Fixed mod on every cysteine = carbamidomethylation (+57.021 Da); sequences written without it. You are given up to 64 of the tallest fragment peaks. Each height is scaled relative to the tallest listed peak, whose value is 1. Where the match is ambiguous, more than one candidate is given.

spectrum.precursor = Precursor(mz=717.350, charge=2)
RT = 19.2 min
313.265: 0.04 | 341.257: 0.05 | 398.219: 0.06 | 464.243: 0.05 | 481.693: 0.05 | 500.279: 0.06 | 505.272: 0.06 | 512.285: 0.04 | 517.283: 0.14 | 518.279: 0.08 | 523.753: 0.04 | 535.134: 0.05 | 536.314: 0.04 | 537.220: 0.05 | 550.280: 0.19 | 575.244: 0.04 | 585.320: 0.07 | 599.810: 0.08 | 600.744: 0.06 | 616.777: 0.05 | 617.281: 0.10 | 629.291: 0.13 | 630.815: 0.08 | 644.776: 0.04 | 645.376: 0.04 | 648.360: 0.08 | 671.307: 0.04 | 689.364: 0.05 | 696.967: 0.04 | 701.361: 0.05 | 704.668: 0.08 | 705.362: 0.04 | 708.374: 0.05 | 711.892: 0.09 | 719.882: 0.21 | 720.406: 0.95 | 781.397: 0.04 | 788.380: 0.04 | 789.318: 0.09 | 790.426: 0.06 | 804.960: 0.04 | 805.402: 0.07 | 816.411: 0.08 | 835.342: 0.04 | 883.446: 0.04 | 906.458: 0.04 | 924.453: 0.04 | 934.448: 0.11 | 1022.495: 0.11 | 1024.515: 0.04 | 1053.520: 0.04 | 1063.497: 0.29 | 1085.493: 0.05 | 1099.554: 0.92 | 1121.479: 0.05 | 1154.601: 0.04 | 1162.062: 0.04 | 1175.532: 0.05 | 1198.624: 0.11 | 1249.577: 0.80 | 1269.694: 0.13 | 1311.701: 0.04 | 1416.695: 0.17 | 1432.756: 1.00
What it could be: {"ALWEECKPCLK": "high, 99%"}
PTMs: only the fixed ones
Formula: C63H100N16O18S2
Calculated monoisotopic mass: 1432.6843 Da
Intensity explained: 22%
Cleavages seen: 6 of 10
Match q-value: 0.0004
Protein match: Clusterin (CLU, P10909)
Position in protein: 108-118
Measured neutral mass: 1432.685 Da
Specificity: one end was not made by the enzyme
Residues the ladder does not order: A1-L2, P8-K11
Annotation:
m/z 1249.577: y9
m/z 1063.497: y8
m/z 517.283: y4
m/z 629.291: b5
m/z 934.448: y7
m/z 789.318: b6
m/z 805.402: y6
m/z 616.777: y9-NH3++
m/z 788.380: y6-NH3
m/z 645.376: y5

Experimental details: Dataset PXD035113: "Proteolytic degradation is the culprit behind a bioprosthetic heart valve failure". Origin (species): Homo sapiens. The study asks which factors drive structural valve deterioration of bioprosthetic heart valves fixed with ethylene glycol diglycidyl ether (EGDE) instead of glutaraldehyde. Proteomes of EGDE-treated bioprosthetic valves explanted because of structural valve deterioration were compared with native aortic valves excised for calcific aortic valve disease. Enzyme: trypsin. Spectrometer: maXis.